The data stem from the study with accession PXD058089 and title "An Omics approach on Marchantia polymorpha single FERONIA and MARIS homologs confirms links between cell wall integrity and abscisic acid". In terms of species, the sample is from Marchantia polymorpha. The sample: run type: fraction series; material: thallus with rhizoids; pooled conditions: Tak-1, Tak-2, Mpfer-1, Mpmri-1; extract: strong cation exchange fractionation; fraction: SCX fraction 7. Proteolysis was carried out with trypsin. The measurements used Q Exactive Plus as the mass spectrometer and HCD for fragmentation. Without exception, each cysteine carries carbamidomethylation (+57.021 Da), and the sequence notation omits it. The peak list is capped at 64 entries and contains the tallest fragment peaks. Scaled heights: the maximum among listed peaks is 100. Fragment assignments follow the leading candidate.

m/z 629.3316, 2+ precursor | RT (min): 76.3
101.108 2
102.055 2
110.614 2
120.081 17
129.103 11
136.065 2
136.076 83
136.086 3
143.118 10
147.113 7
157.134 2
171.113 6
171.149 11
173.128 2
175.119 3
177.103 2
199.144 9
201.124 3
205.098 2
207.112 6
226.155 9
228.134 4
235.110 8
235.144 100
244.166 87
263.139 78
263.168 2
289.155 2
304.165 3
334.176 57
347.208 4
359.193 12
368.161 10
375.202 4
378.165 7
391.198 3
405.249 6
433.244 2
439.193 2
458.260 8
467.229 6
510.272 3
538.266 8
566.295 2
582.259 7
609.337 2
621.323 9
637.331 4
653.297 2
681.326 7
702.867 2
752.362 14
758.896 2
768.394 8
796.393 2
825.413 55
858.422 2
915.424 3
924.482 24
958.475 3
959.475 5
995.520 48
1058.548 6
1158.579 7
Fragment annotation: 147.113 [y1] | 244.166 [y2] | 359.193 [y3] | 458.260 [y4] | 621.323 [y5] | 768.394 [y6] | 825.413 [y7] | 924.482 [y8] | 995.520 [y9] | 1158.579 [y10] | 263.139 [b2] | 334.176 [b3] | 433.244 [b4] | 637.331 [b6] | 129.103 [y1-18] | 226.155 [y2-18] | 235.144 [a2] | 405.249 [a4] | 609.337 [a6] | 143.118 [internal AV-28] | 171.113 [internal AV] | 177.103 [internal GF-28] | 205.098 [internal GF] | 228.134 [internal AVG] | 304.165 [internal VGF] | 368.161 [internal GFY] | 375.202 [internal AVGF] | 378.165 [internal YVD] | 391.198 [internal YAVG] | 467.229 [internal VGFY] | 101.108 [imm K] | 120.081 [imm F] | 136.076 [imm Y]
Proposed peptides: {"VYAVGFYVDPK": "99%"}
Calculated monoisotopic mass: 1256.6441 Da | Matched intensity: 84% | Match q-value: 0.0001